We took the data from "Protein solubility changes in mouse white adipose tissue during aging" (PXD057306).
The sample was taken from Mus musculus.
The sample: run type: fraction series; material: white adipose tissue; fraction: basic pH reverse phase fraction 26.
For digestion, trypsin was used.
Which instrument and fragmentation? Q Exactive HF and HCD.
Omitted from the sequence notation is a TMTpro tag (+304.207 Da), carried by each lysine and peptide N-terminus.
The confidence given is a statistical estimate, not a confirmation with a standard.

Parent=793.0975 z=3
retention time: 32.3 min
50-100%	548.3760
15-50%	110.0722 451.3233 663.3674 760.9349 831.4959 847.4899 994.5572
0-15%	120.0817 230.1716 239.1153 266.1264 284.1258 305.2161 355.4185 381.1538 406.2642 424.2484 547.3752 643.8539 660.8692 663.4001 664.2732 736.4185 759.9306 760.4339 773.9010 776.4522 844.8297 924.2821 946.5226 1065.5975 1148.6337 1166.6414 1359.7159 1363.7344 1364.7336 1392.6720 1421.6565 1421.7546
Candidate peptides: {"TQELAFATHQDPADPK": "firm, 99%"}
Modified residues: only the fixed ones; Precursor error: +5.7 ppm; Explained intensity: 75%; Backbone bonds with an ion: 12 of 15; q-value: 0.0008; Protein: Dedicator of cytokinesis protein 7 (Dock7, Q8R1A4); Protein's organism: Mus musculus; Neutral mass: 2376.271 Da; Order not fixed by the main ion series: Q2-E3, H9-Q10, P12-A13
Peak assignments:
imm. H 110.0722
imm. F 120.0817
internal-TH 239.1153
internal-HQ 266.1264
internal-DPA 284.1258
intact tag 305.2161
internal-HQD 381.1538
b1+ 406.2642
y1+ 451.3233
y2+ 548.3760
b3+ 663.3674
y3+ 663.4001
b11++ 773.9010
b4+ 776.4522
y5+ 831.4959
b5+ 847.4899
y6+ 946.5226
b6+ 994.5572
b7+ 1065.5975
b8-H2O+ 1148.6337
b8+ 1166.6414